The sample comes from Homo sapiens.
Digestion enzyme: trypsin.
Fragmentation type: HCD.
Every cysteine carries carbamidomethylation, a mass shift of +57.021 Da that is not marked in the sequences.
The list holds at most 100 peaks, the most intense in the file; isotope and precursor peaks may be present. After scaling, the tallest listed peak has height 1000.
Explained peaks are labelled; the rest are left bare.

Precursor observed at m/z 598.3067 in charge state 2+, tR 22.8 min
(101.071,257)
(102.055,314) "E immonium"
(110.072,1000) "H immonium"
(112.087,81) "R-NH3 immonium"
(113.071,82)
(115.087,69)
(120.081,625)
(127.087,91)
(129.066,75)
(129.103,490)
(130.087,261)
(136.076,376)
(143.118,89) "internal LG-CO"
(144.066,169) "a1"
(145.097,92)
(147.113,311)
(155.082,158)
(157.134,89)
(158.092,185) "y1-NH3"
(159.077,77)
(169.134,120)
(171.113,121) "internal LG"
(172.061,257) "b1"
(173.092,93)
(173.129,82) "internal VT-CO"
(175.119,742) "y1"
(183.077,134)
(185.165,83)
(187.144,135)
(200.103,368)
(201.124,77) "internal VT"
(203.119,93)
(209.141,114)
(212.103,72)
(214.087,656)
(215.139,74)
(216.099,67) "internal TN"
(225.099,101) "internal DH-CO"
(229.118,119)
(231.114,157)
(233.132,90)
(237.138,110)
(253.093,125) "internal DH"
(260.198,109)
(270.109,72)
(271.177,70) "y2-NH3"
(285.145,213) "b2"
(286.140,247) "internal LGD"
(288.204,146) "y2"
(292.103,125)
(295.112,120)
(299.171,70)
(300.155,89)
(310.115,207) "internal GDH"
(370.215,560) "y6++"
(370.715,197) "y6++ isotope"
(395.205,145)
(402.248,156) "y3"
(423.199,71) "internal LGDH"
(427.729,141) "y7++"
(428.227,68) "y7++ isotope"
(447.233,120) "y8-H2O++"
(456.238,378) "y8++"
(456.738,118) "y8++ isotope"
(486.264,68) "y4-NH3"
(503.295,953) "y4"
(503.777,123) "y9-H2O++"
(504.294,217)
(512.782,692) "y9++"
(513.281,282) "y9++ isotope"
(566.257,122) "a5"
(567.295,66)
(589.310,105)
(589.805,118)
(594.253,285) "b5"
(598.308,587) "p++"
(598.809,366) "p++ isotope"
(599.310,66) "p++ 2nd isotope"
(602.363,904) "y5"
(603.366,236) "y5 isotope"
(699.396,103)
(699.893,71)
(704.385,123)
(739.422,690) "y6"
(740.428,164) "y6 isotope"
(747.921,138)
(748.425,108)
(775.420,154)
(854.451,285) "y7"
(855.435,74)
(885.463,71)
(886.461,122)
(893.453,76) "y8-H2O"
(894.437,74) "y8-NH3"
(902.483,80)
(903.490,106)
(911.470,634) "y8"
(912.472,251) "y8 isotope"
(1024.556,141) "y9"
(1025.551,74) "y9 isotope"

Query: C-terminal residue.
Arginine, R.

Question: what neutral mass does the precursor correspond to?
That works out to 1194.599 Da: (m/z − 1.00728) × 2.

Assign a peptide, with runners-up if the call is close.
1. [+42.0106]-ELGDHVTNLR (confident)

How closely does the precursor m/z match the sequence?
The mass error is -0.4 ppm, as the calculated m/z is 598.3069.

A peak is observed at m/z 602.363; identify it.
The ion at m/z 602.363 is y5, corresponding to the last 5 residues (VTNLR), charge 1+.